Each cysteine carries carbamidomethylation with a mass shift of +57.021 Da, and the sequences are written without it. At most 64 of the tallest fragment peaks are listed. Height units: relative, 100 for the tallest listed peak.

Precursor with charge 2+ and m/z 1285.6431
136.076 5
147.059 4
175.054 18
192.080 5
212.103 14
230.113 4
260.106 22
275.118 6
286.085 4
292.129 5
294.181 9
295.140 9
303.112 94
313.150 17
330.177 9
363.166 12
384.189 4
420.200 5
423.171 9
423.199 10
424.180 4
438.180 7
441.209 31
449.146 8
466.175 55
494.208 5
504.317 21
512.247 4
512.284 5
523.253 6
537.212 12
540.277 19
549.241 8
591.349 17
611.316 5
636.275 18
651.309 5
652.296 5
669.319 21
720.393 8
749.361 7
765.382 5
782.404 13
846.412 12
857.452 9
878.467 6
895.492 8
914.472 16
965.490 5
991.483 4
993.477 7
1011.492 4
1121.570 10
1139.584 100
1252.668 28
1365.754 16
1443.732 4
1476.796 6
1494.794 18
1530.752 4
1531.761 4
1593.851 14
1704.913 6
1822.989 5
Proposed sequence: [Carbamyl]-MQYAPNTQVEILPQGHESPIFK - 99%
Mods: carbamylation on the N-terminus
Chemical formula: C115H176N30O35S
Error: +3.2 ppm
Matched intensity: 78%
Bond coverage: 15 of 21
Protein: Macrophage-capping protein (CAPG, P40121)
Organism: Homo sapiens
Observed mass: 2569.272 Da
Residues whose order the peaks leave open: P5-Q8, P13-Q14, P19-I20, F21-K22
What each peak is: 136.076 is imm. Y, 147.059 is a1, 175.054 is b1, 212.103 is internal PN, 230.113 is internal TQ, 275.118 is a2, 286.085 is b2-NH3, 292.129 is internal QY, 294.181 is y2, 295.140 is internal PNT-H2O, 303.112 is b2, 313.150 is internal PNT, 363.166 is internal QYA, 384.189 is internal APNT, 420.200 is internal PQGH, 438.180 is a3, 441.209 is internal PNTQ, 449.146 is b3-NH3, 466.175 is b3, 504.317 is y4, 537.212 is b4, 540.277 is internal PNTQV, 549.241 is internal PQGHE, 591.349 is y5, 636.275 is internal PQGHES, 669.319 is internal PNTQVE, 720.393 is y6, 857.452 is y7, 914.472 is y8, 1121.570 is y10-H2O, 1139.584 is y10, 1252.668 is y11, 1365.754 is y12, 1476.796 is y13-H2O, 1494.794 is y13, 1593.851 is y14

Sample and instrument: The sample was taken from Homo sapiens. Recorded for this sample: clinical group: histologically normal; time: adult; material: CD4+ T cells; extract: basic reversed-phase peptide fractionation; method: basic reversed-phase fractionation, LTQ Orbitrap Elite; fraction: 22. The enzyme used for digestion was trypsin. Dissociation method: HCD.